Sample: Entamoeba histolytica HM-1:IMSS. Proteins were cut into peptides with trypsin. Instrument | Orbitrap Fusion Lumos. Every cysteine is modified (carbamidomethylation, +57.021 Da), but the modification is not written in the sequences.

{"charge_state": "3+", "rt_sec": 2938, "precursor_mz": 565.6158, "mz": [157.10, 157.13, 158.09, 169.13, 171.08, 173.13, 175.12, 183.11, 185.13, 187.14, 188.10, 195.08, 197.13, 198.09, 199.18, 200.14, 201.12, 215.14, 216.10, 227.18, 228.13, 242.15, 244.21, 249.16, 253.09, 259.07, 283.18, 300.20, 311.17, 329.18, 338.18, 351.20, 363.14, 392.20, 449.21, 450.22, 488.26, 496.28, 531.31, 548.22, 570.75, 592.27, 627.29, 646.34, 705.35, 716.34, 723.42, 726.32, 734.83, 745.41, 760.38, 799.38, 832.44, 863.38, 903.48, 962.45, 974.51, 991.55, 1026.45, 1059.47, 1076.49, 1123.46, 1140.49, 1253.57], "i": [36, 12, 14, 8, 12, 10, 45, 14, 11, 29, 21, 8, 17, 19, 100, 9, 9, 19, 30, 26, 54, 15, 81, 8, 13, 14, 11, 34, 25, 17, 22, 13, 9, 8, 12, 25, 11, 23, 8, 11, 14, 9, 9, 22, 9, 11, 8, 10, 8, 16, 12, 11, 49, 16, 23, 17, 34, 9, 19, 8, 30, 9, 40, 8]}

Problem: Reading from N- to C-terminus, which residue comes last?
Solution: K, that is, lysine.

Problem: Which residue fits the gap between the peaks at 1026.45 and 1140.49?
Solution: Subtraction gives 114.04, which matches the residue mass of asparagine (N) (114.04).

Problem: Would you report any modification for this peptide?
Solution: Yes, namely oxidation on M8.

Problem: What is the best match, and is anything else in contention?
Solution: ILNTINYM[+15.9949]NNHGFK
ID confidence: almost certain

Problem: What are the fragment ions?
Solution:
351.20,y3
488.26,y4
716.34,y6
863.38,y7
1026.45,y8
1140.49,y9
570.75,y9^2+
1253.57,y10
627.29,y10^2+
734.83,y12^2+
227.18,b2
799.38,y7-CH4SO
962.45,y8-CH4SO
1076.49,y9-CH4SO
1123.46,y9-NH3
726.32,y12-NH3^2+
199.18,a2
311.17,int(LNT-H2O)
329.18,int(LNT)
Likely co-fragmented peptide: GVAASVDAELAK, charge 2, m/z 565.81; its peaks: b2 157.10, b3 228.13, y5 531.31, y6 646.34, y7 745.41, y8 832.44, y9 903.48, y10 974.51